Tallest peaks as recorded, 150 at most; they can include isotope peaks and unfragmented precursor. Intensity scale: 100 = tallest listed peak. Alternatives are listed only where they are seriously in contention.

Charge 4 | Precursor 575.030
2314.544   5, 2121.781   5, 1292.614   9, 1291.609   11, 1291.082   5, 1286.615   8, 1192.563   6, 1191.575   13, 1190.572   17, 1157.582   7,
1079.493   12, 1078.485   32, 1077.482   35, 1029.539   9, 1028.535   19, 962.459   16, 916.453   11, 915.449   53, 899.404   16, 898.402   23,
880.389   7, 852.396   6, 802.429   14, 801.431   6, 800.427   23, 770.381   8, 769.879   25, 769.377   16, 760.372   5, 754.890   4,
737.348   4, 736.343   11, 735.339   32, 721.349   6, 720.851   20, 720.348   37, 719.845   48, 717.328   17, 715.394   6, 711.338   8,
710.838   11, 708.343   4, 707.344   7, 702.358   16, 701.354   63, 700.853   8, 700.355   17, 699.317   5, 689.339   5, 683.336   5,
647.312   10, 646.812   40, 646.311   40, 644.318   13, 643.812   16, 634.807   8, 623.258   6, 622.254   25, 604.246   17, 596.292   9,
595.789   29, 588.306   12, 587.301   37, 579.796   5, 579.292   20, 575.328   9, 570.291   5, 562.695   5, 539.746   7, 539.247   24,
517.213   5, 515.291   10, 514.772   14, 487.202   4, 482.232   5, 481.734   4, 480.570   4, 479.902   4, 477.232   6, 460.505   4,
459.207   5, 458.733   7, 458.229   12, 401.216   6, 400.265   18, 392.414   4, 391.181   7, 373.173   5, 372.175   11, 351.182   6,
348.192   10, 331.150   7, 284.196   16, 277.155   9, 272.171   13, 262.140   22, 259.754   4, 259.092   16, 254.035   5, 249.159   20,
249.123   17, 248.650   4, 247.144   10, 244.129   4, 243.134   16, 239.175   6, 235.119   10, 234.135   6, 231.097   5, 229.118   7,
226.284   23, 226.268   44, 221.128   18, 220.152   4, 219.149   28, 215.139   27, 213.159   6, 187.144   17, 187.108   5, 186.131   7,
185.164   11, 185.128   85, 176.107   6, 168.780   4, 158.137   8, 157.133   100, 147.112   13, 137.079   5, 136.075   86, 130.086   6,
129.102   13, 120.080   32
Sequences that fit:
1. HPNADSLYLEEIDVGEDKPR 99%
Formula: C99H153N27O36; Monoisotopic mass: 2296.0972 Da; Bond coverage: 13 of 19; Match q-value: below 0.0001; Species: Chlamydomonas reinhardtii
Assignments: 136.075 (imm. Y), 137.079 (imm. Y 13C), 235.119 (b2), 272.171 (y2), 331.150 (b3-H2O), 351.182 (y6++), 372.175 (int(LEE)), 373.173 (int(EDK)), 400.265 (y3), 458.229 (y8++), 458.733 (y8++ 13C), 487.202 (int(EEID)), 514.772 (y9++), 515.291 (y4), 517.213 (b5-H2O), 570.291 (y10-H2O++), 579.292 (y10++), 579.796 (y10++ 13C), 604.246 (b6-H2O), 622.254 (b6), 623.258 (b6 13C), 634.807 (y11-H2O++), 643.812 (y11++), 644.318 (y11++ 13C), 700.355 (y12++), 700.853 (y12++ 13C), 701.354 (y6), 702.358 (y6 13C), 707.344 (a7), 708.343 (a7 13C), 717.328 (b7-H2O), 735.339 (b7), 736.343 (b7 13C), 737.348 (b7 13C2), 800.427 (y7), 801.431 (y7 13C), 880.389 (b8-H2O), 898.402 (b8), 899.404 (b8 13C), 915.449 (y8), 916.453 (y8 13C), 1028.535 (y9), 1029.539 (y9 13C), 1157.582 (y10), 1286.615 (y11)

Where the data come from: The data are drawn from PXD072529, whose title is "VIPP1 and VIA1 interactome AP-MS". Species listed for the study: Synechocystis sp. PCC 6803 and Chlamydomonas reinhardtii. Sample conditions: extract: co-immunoprecipitation eluate, in-gel trypsin digest. Digestion of the proteins employed trypsin. MS/MS fragmentation: HCD.